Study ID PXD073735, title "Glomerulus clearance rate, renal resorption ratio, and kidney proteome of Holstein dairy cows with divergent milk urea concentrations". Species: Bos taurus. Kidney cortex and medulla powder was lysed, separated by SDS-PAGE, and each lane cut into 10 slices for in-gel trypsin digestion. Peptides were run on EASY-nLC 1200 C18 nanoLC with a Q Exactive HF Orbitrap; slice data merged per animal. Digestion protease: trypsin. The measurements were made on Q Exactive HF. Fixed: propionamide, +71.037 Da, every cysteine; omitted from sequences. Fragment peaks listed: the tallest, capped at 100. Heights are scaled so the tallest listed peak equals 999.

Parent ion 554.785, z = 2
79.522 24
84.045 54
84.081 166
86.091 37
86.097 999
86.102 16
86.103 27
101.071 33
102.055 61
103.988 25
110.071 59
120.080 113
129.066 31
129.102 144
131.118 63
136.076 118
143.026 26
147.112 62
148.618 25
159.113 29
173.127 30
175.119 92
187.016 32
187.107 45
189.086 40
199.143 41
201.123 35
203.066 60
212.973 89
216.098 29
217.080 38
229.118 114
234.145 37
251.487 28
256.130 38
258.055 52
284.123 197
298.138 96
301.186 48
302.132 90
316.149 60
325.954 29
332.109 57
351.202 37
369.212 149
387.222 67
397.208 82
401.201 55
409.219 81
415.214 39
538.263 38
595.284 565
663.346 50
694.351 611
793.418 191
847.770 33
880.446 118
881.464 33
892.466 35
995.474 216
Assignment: LN(deam)SVVGEYAR, high, 99%
Modifications: deamidation on N2 | Molecular formula: C48H77N13O17 | Monoisotopic mass: 1107.5560 Da | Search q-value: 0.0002 | Protein's organism: Bos taurus | Order not fixed by the main ion series: Y8-A9
Peak identities: 86.097 is imm(L/I), 694.351 is y6, 595.284 is y5, 995.474 is y9, 284.123 is internal N(deam)SV-H2O, 793.418 is y7, 136.076 is imm(Y), 880.446 is y8, 229.118 is b2, 298.138 is b3-H2O, 175.119 is y1, 302.132 is internal N(deam)SV, 397.208 is y7++, 409.219 is y3, 387.222 is a4, 102.055 is imm(E), 316.149 is b3, 203.066 is internal N(deam)S, 401.201 is internal N(deam)SVV, 84.045 is imm(E-H2O), 187.107 is internal SV, 199.143 is internal VV, 415.214 is b4, 538.263 is y4, 201.123 is a2, 159.113 is internal SV-CO